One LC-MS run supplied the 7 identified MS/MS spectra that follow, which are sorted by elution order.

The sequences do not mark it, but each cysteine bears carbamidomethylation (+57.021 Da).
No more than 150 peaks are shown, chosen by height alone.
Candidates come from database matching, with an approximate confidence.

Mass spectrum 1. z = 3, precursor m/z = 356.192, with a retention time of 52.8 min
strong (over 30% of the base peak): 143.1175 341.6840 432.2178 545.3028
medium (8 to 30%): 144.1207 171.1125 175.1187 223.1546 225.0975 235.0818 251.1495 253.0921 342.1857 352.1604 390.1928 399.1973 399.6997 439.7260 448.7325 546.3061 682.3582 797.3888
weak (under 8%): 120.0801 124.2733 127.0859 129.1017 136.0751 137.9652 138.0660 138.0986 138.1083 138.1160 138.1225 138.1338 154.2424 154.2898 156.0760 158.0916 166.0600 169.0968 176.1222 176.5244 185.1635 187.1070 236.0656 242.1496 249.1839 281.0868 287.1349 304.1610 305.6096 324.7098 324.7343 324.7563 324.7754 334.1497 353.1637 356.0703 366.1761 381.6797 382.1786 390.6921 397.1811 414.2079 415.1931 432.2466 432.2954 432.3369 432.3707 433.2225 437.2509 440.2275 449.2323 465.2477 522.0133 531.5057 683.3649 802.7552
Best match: GLVDHLQER, probability 99%
Explained peaks: 143.1175 [a2], 144.1207 [a2 13C], 158.0916 [y1-NH3], 171.1125 [b2], 175.1187 [y1], 176.1222 [y1 13C], 223.1546 [int(HL-CO)], 225.0975 [int(DH-CO)], 242.1496 [int(LQ)], 251.1495 [int(HL)], 253.0921 [int(DH)], 287.1349 [y2-NH3], 304.1610 [y2], 341.6840 [y5 2+], 342.1857 [y5 2+ 13C], 352.1604 [int(VDH)], 353.1637 [int(VDH) 13C], 366.1761 [int(DHL)], 390.1928 [y6-H2O 2+], 390.6921 [y6-H2O 2+ 13C], 399.1973 [y6 2+], 399.6997 [y6 2+ 13C], 414.2079 [y3-H2O], 415.1931 [y3-NH3], 432.2178 [y3], 439.7260 [y7-H2O 2+], 440.2275 [y7-H2O 2+ 13C], 448.7325 [y7 2+], 449.2323 [y7 2+ 13C], 465.2477 [int(LVDH)], 545.3028 [y4], 546.3061 [y4 13C], 682.3582 [y5], 683.3649 [y5 13C], 797.3888 [y6]

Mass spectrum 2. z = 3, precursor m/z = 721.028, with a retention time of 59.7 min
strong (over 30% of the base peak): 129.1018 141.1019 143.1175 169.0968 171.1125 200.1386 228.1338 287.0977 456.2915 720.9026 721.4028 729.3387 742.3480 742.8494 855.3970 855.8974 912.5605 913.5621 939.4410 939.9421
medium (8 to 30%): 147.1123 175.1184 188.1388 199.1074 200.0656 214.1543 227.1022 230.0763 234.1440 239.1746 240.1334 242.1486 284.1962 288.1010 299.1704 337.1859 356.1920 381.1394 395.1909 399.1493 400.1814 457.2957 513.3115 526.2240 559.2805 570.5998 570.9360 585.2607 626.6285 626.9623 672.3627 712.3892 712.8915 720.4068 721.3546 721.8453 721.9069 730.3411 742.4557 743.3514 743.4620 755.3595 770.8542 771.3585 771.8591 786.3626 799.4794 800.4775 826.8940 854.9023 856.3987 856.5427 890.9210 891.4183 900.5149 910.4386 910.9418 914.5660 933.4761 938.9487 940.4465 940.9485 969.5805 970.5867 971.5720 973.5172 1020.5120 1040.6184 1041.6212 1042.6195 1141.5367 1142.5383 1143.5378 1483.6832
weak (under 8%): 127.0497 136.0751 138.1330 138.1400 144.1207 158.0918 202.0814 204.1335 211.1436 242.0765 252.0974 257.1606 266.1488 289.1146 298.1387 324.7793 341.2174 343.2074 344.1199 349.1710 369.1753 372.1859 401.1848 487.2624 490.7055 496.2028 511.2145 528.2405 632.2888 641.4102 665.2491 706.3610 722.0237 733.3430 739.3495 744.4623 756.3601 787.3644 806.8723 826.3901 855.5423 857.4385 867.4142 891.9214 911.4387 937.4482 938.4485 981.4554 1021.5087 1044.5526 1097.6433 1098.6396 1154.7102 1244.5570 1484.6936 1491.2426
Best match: AVIPAPEPAAEEEKPPADDSK, probability 99%
Explained peaks: 129.1018 [y1-H2O], 143.1175 [a2], 144.1207 [a2 13C], 147.1123 [y1], 171.1125 [b2], 234.1440 [y2], 240.1334 [int(PAA)], 266.1488 [int(PAP)], 284.1962 [b3], 298.1387 [int(APE)], 349.1710 [y3], 369.1753 [int(EPAA)], 395.1909 [int(PAPE)], 399.1493 [int(PADD)], 496.2028 [int(PPADD)], 626.6285 [y18 3+], 626.9623 [y18 3+ 13C], 632.2888 [y6], 729.3387 [y7], 730.3411 [y7 13C], 733.3430 [y14-H2O 2+], 742.3480 [y14 2+], 742.8494 [y14 2+ 13C], 743.3514 [y14 2+ 13C2], 806.8723 [y15 2+], 855.3970 [y16 2+], 855.8974 [y16 2+ 13C], 856.3987 [y16 2+ 13C2], 857.4385 [y8], 890.9210 [y17 2+], 891.4183 [y17 2+ 13C], 891.9214 [y17 2+ 13C2], 939.4410 [y18 2+], 939.9421 [y18 2+ 13C], 940.4465 [y18 2+ 13C2], 940.9485 [y18 2+ 13C3], 1244.5570 [y11], 1483.6832 [y14], 1484.6936 [y14 13C]

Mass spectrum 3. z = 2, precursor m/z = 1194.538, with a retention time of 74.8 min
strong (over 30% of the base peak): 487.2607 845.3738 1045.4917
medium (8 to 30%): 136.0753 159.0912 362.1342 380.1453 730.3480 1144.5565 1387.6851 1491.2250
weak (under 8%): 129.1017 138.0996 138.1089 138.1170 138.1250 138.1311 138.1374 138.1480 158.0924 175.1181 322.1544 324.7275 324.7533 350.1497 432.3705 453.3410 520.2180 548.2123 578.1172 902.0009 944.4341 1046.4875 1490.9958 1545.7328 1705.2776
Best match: ESYWYNGTGSVVTVDQDPNTR, probability 99%
Explained peaks: 136.0753 [imm(Y)], 158.0924 [y1-NH3], 159.0912 [imm(W)], 175.1181 [y1], 322.1544 [int(YW-CO)], 350.1497 [int(YW)], 362.1342 [b3-H2O], 380.1453 [b3], 487.2607 [y4], 548.2123 [b4-H2O], 730.3480 [y6], 845.3738 [y7], 944.4341 [y8], 1045.4917 [y9], 1046.4875 [y9 13C], 1144.5565 [y10], 1387.6851 [y13], 1545.7328 [y15]

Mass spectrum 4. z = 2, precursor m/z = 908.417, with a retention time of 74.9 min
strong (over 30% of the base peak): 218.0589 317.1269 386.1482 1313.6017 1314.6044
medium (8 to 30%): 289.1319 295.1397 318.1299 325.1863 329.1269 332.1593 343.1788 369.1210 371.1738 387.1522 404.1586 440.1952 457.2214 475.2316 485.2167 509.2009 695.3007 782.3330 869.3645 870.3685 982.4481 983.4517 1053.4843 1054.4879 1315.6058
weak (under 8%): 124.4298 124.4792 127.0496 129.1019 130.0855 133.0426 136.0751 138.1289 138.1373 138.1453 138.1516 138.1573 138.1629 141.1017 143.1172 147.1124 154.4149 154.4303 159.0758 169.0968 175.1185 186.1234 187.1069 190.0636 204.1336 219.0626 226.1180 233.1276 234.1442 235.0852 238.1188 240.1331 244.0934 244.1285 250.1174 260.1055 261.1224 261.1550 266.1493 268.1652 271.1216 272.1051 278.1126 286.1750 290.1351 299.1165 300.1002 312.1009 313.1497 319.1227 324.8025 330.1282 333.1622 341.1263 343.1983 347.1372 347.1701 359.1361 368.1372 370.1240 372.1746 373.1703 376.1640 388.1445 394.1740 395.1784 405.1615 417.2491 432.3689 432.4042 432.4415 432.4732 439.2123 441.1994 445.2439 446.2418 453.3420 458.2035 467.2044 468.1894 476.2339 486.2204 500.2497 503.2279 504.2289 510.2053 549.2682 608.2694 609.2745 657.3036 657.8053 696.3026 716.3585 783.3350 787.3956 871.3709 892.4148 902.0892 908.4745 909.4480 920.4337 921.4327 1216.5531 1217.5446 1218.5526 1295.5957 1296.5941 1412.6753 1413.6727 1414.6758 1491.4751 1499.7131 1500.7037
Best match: CGVSVPYAISSSVDCSK, probability 99%
Explained peaks: 129.1019 [y1-H2O], 130.0855 [y1-NH3], 133.0426 [a1], 136.0751 [imm(Y)], 147.1124 [y1], 169.0968 [int(VS-H2O)], 187.1069 [int(VS)], 190.0636 [a2], 218.0589 [b2], 219.0626 [b2 13C], 226.1180 [int(GVS-H2O)], 233.1276 [int(PY-CO)], 234.1442 [y2], 244.1285 [int(GVS)], 261.1224 [int(PY)], 268.1652 [int(VSV-H2O)], 286.1750 [int(VSV)], 289.1319 [a3], 290.1351 [a3 13C], 299.1165 [b3-H2O], 317.1269 [b3], 318.1299 [b3 13C], 332.1593 [int(PYA)], 333.1622 [int(PYA) 13C], 343.1983 [int(GVSV)], 376.1640 [y3-H2O], 386.1482 [b4-H2O], 387.1522 [b4-H2O 13C], 394.1740 [y3], 395.1784 [y3 13C], 404.1586 [b4], 405.1615 [b4 13C], 445.2439 [int(PYAI)], 475.2316 [a5], 476.2339 [a5 13C], 485.2167 [b5-H2O], 486.2204 [b5-H2O 13C], 503.2279 [b5], 504.2289 [b5 13C], 509.2009 [y4], 510.2053 [y4 13C], 608.2694 [y5], 609.2745 [y5 13C], 657.3036 [y12 2+], 657.8053 [y12 2+ 13C], 695.3007 [y6], 696.3026 [y6 13C], 782.3330 [y7], 783.3350 [y7 13C], 869.3645 [y8], 870.3685 [y8 13C], 871.3709 [y8 13C2], 982.4481 [y9], 983.4517 [y9 13C], 1053.4843 [y10], 1054.4879 [y10 13C], 1216.5531 [y11], 1295.5957 [y12-H2O], 1296.5941 [y12-H2O 13C], 1313.6017 [y12], 1314.6044 [y12 13C], 1315.6058 [y12 13C2], 1412.6753 [y13], 1413.6727 [y13 13C], 1414.6758 [y13 13C2], 1499.7131 [y14], 1500.7037 [y14 13C]

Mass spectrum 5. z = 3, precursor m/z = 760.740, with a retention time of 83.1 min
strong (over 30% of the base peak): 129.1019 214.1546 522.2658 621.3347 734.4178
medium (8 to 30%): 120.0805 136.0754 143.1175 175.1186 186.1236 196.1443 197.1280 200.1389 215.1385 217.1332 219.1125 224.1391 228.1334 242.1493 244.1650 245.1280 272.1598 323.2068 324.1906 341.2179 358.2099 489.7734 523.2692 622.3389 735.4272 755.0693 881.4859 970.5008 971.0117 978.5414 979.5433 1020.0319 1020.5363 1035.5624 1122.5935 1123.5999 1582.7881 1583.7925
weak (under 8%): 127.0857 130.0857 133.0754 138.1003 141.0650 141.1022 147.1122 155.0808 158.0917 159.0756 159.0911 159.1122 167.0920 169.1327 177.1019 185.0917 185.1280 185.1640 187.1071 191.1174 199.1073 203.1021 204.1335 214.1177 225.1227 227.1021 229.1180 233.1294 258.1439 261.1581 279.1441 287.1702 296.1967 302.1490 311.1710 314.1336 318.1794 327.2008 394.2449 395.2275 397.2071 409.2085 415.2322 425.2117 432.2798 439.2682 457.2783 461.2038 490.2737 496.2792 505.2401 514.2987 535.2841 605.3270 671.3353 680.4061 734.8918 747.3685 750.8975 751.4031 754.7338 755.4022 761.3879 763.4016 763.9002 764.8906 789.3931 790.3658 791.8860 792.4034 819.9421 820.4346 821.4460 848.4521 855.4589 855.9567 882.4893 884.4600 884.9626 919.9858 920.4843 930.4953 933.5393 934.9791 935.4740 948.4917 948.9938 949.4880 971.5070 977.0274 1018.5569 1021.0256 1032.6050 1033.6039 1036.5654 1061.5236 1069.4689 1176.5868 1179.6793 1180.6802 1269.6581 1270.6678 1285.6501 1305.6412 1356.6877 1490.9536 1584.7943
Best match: QLVATGKPESFSGPFLVPSYR, probability 99%
Explained peaks: 120.0805 [imm(F)], 127.0857 [int(GP-CO)], 136.0754 [imm(Y)], 141.0650 [int(TG-H2O)], 155.0808 [int(GP)], 158.0917 [y1-NH3], 159.0756 [int(TG)], 169.1327 [int(VP-CO)], 175.1186 [y1], 185.0917 [int(PS)], 186.1236 [int(GK)], 197.1280 [int(VP)], 199.1073 [int(PE-CO)], 214.1546 [a2], 217.1332 [int(PF-CO)], 224.1391 [b2-H2O], 225.1227 [b2-NH3], 227.1021 [int(PE)], 242.1493 [b2], 245.1280 [int(PF)], 261.1581 [int(FL)], 272.1598 [int(VAT)], 287.1702 [int(TGK)], 302.1490 [int(GPF)], 311.1710 [y5 2+], 314.1336 [int(PES)], 323.2068 [b3-H2O], 324.1906 [b3-NH3], 341.2179 [b3], 358.2099 [int(PFL)], 394.2449 [b4-H2O], 395.2275 [b4-NH3], 415.2322 [int(GPFL)], 425.2117 [y3], 457.2783 [int(PFLV)], 461.2038 [int(PESF)], 489.7734 [y8 2+], 490.2737 [y8 2+ 13C], 496.2792 [b5-NH3], 505.2401 [y4-NH3], 522.2658 [y4], 523.2692 [y4 13C], 621.3347 [y5], 622.3389 [y5 13C], 680.4061 [b7-H2O], 734.4178 [y6], 735.4272 [y6 13C], 754.7338 [precursor-H2O 3+], 755.0693 [precursor-NH3 3+], 755.4022 [precursor-NH3 3+ 13C], 764.8906 [b15-H2O 2+], 881.4859 [y7], 882.4893 [y7 13C], 884.4600 [y16 2+], 884.9626 [y16 2+ 13C], 919.9858 [b18-NH3 2+], 934.9791 [y17 2+], 935.4740 [y17 2+ 13C], 970.5008 [y18 2+], 978.5414 [y8], 979.5433 [y8 13C], 1020.0319 [y19 2+], 1020.5363 [y19 2+ 13C], 1035.5624 [y9], 1036.5654 [y9 13C], 1122.5935 [y10], 1123.5999 [y10 13C], 1269.6581 [y11], 1270.6678 [y11 13C], 1285.6501 [b13-NH3], 1356.6877 [y12], 1582.7881 [y14], 1583.7925 [y14 13C], 1584.7943 [y14 13C2]

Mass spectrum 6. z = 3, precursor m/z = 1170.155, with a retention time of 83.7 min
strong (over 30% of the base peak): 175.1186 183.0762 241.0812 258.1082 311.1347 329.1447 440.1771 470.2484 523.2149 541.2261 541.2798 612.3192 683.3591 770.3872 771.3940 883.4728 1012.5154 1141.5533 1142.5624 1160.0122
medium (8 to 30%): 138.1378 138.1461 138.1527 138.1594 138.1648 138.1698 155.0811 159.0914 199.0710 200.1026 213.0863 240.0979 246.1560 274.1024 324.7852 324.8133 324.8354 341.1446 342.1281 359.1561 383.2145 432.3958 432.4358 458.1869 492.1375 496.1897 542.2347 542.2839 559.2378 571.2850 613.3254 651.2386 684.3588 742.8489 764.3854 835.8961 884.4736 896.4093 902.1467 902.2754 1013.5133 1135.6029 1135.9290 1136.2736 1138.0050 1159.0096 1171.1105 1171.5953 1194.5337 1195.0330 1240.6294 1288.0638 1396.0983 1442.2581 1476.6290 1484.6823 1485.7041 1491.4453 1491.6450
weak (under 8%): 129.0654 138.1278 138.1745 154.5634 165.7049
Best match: EAQETCSEDAASGECAAAWDEVEELSAAASHAR, probability 95%
Explained peaks: 159.0914 [imm(W)], 175.1186 [y1], 183.0762 [b2-H2O], 200.1026 [int(AQ)], 240.0979 [int(QE-H2O)], 246.1560 [y2], 258.1082 [int(QE)], 274.1024 [int(SGE)], 311.1347 [b3-H2O], 329.1447 [b3], 341.1446 [int(QET-H2O)], 359.1561 [int(QET)], 383.2145 [y3], 440.1771 [b4-H2O], 458.1869 [b4], 470.2484 [y4], 492.1375 [int(CSED)], 541.2261 [b5-H2O], 541.2798 [y5], 542.2347 [b5-H2O 13C], 542.2839 [y5 13C], 559.2378 [b5], 571.2850 [y11 2+], 612.3192 [y6], 613.3254 [y6 13C], 683.3591 [y7], 684.3588 [y7 13C], 742.8489 [y14 2+], 770.3872 [y8], 771.3940 [y8 13C], 835.8961 [y15 2+], 883.4728 [y9], 884.4736 [y9 13C], 1012.5154 [y10], 1013.5133 [y10 13C], 1141.5533 [y11], 1142.5624 [y11 13C], 1159.0096 [y22 2+], 1194.5337 [y23 2+], 1195.0330 [y23 2+ 13C], 1240.6294 [y12], 1484.6823 [y14]

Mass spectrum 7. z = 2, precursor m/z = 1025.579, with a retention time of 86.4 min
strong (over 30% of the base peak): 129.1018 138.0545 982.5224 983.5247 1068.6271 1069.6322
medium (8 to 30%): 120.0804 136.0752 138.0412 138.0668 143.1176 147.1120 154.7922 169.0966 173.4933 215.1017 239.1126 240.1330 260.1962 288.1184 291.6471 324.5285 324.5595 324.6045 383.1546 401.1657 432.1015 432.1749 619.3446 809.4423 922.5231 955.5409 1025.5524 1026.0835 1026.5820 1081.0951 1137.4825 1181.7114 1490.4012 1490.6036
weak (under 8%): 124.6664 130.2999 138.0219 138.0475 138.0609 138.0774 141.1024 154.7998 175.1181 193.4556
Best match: KFETLSYLPPLSTEALLK, probability 90%
Explained peaks: 120.0804 [imm(F)], 129.1018 [y1-H2O], 136.0752 [imm(Y)], 147.1120 [y1], 260.1962 [y2], 619.3446 [b5], 982.5224 [b8], 983.5247 [b8 13C], 1068.6271 [y10], 1069.6322 [y10 13C], 1181.7114 [y11]

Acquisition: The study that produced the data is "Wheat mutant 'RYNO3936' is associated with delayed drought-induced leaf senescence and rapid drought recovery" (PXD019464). Material from Triticum aestivum was analysed. Wheat mutant RYNO3936 and its wild-type parent Tugela DN were subjected to water deficit stress and re-watering. Leaf proteomes were compared over time (day 0, 7, 14, 21) by iTRAQ LC-MS. The sample was digested using trypsin. The instrument in this experiment was Orbitrap Fusion.